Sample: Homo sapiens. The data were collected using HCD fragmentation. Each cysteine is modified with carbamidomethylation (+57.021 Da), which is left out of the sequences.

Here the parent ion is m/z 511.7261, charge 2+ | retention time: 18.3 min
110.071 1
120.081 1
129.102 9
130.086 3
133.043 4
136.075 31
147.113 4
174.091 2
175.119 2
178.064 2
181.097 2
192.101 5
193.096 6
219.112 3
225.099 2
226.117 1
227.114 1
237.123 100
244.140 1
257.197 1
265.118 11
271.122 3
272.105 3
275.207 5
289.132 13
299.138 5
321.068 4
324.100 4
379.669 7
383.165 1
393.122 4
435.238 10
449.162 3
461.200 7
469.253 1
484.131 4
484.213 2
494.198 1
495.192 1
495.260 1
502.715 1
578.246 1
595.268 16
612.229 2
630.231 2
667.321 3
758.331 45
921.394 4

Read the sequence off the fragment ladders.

The precursor at m/z 511.7261, charge 2+, has a neutral mass of 1021.438 Da.

y series read C-terminus first; origin at water plus a proton (19.018):
y1 147.113: +128.095 = K
y2 275.207: +128.094 = K
y3 435.238: +160.031 = C(+57.02)
y4 595.268: +160.030 = C(+57.02)
y5 758.331: +163.063 = Y
y6 921.394: +163.063 = Y
From the final y ion to the whole peptide (MH+): 101.05 = T

Calculated mass 1021.436 Da; matched peptide TYYCCKK.

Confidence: secure
Fragment annotation:
129.10: y_1-H2O
130.09: y_1-NH3
133.04: immonium C(cam)
136.08: immonium Y
147.11: y_1
237.12: a_2
257.20: y_2-H2O
265.12: b_2
275.21: y_2
289.13: internal-CK
321.07: internal-CC
324.10: internal-YC
379.67: y_5++
435.24: y_3
449.16: internal-CCK
461.20: y_6++
484.13: internal-YCC
502.72: precursor-H2O++
578.25: y_4-NH3
595.27: y_4
612.23: internal-YCCK
758.33: y_5
921.39: y_6